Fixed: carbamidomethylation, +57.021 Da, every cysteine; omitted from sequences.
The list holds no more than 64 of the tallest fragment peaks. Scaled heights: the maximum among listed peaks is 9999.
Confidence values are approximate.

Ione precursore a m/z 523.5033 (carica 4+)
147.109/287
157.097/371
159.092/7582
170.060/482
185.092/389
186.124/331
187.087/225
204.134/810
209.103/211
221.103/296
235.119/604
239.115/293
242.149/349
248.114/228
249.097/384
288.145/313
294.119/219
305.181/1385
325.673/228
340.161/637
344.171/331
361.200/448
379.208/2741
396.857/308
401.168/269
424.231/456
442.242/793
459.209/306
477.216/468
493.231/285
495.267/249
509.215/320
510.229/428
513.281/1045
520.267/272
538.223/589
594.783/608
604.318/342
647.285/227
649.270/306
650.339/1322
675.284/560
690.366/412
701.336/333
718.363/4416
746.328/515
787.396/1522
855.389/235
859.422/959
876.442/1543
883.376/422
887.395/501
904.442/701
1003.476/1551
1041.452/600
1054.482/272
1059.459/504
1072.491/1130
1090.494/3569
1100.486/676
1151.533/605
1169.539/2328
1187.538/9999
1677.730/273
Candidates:
  LQHPAGNWPSSEHHAHTGK, almost certain, 99%
PTMs: none | Molecular formula: C91H131N31O27 | Calculated mass: 2089.9831 Da | Intensity explained: 82% | Bonds covered: 13 of 18 | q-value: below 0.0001 | From protein: Uncharacterized protein (SMACR_08024, A0A8S8ZP61) | Location: 232-250 | Neutral mass: 2089.984 Da | Order not shown by the fragments: L1-Q2, P4-G6, S11-E12, G18-K19
Peak identities:
147.109/287 = unknown
157.097/371 = int PS-CO
159.092/7582 = imm. W
170.060/482 = unknown
185.092/389 = int PS
186.124/331 = y2-H2O
187.087/225 = unknown
204.134/810 = y2
209.103/211 = int HA
221.103/296 = int HT-H2O
235.119/604 = int HP
239.115/293 = int HT
242.149/349 = b2
248.114/228 = unknown
249.097/384 = unknown
288.145/313 = unknown
294.119/219 = unknown
305.181/1385 = y3
325.673/228 = y6^2+
340.161/637 = int PAGN
344.171/331 = unknown
361.200/448 = b3-H2O
379.208/2741 = b3
396.857/308 = unknown
401.168/269 = int PSSE
424.231/456 = y4-H2O
442.242/793 = y4
459.209/306 = unknown
477.216/468 = unknown
493.231/285 = y9-H2O^2+
495.267/249 = y5-H2O
509.215/320 = unknown
510.229/428 = unknown
513.281/1045 = y5
520.267/272 = unknown
538.223/589 = int PSSEH
594.783/608 = unknown
604.318/342 = b6
647.285/227 = unknown
649.270/306 = unknown
650.339/1322 = y6
675.284/560 = int PSSEHH
690.366/412 = a7
701.336/333 = b7-NH3
718.363/4416 = b7
746.328/515 = unknown
787.396/1522 = y7
855.389/235 = unknown
859.422/959 = unknown
876.442/1543 = a8
883.376/422 = unknown
887.395/501 = unknown
904.442/701 = b8
1003.476/1551 = y9
1041.452/600 = unknown
1054.482/272 = unknown
1059.459/504 = unknown
1072.491/1130 = y10-H2O
1090.494/3569 = y10
1100.486/676 = unknown
1151.533/605 = unknown
1169.539/2328 = y11-H2O
1187.538/9999 = y11
1677.730/273 = unknown

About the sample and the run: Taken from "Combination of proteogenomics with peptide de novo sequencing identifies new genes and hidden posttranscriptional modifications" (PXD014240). The analysed material came from Sordaria macrospora. Sample conditions: strain: R19027 (wild type); genotype: wild type; genome: PRJNA391581; material: mycelium; time: 7 days; medium: BMM liquid medium; method: trypsin digestion, pH 8. Digestion enzyme: trypsin.